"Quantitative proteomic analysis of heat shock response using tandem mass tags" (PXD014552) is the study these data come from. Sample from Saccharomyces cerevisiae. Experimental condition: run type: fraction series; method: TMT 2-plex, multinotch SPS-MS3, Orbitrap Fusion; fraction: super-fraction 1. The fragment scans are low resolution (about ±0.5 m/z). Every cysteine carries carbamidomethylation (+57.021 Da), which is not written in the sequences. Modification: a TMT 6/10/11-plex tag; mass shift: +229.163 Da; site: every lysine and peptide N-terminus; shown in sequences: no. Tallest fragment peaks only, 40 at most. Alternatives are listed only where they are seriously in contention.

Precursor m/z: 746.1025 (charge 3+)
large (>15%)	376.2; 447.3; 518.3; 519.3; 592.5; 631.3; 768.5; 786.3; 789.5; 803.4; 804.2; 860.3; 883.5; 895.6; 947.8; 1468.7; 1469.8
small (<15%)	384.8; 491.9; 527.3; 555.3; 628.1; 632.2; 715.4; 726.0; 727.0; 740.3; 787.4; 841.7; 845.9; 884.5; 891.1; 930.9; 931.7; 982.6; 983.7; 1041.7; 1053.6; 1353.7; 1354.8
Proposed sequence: ILVCAPSNVAVDHLAAK, 0.99
Mods: only the fixed ones
Elemental formula: C94[13C]8H172N24[15N]2O27S
Calculated mass: 2235.2815 Da
Precursor mass error: +1.9 ppm
Bond coverage: 12 of 16
Order taken from the database: P6-V9, V11-D12
Peak labels: 376.2 y1, 447.3 y2, 491.9 y7++, 518.3 y3, 519.3 y3 13C, 527.3 y8++ or a3, 555.3 b3, 592.5 b9++, 628.1 b10++, 631.3 y4, 632.2 y4 13C, 715.4 b4, 726.0 y12++ or b12-H2O++, 740.3 parent-H2O+++, 768.5 y5, 786.3 b5, 787.4 b5 13C, 803.4 b13++, 841.7 y14++, 860.3 b14++, 883.5 y6 or b6, 891.1 y15++, 895.6 b15++, 930.9 b16++, 947.8 y16++, 982.6 y7, 1053.6 y8, 1353.7 y11 or b11, 1468.7 b12, 1469.8 b12 13C